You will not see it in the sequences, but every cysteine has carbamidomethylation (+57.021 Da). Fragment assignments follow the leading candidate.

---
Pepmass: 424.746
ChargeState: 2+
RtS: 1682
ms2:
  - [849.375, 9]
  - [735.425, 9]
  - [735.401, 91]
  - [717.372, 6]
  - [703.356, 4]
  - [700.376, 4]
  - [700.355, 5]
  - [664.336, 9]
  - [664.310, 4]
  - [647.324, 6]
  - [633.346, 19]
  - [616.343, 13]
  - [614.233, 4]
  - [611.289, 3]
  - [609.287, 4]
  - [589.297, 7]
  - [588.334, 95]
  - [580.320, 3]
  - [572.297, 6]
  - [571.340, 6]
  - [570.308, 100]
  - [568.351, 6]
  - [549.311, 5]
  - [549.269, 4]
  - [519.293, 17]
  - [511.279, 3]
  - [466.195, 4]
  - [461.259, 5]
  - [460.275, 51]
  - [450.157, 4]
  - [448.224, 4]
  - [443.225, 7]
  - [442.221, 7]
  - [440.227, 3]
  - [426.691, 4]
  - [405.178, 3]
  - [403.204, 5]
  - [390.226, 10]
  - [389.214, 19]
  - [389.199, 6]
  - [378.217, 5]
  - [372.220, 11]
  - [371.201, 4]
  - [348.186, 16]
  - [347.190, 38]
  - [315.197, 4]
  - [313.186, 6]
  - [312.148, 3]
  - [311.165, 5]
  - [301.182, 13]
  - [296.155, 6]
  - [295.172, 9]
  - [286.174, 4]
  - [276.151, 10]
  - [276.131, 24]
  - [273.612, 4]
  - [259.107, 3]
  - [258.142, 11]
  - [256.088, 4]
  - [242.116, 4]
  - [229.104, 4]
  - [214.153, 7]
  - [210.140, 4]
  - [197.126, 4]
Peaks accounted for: 258.142 [y2-H2O+], 276.131 [internal FQ], 276.151 [y2+], 313.186 [internal QIA], 347.190 [y3+], 371.201 [b3-H2O+], 389.214 [b3+], 460.275 [y4+], 588.334 [y5+], 735.401 [y6+]
First choice: LFQIAEK (fairly confident)
Molecular formula: C40H65N9O11
Bond coverage: 5 of 6
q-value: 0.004

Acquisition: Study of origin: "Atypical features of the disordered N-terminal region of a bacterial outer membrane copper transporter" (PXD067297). Source organism: Caulobacter vibrioides NA1000. Recorded for this sample: strain: NA1000; medium: PYE. Proteins were subjected to digestion with trypsin. Run on timsTOF Pro.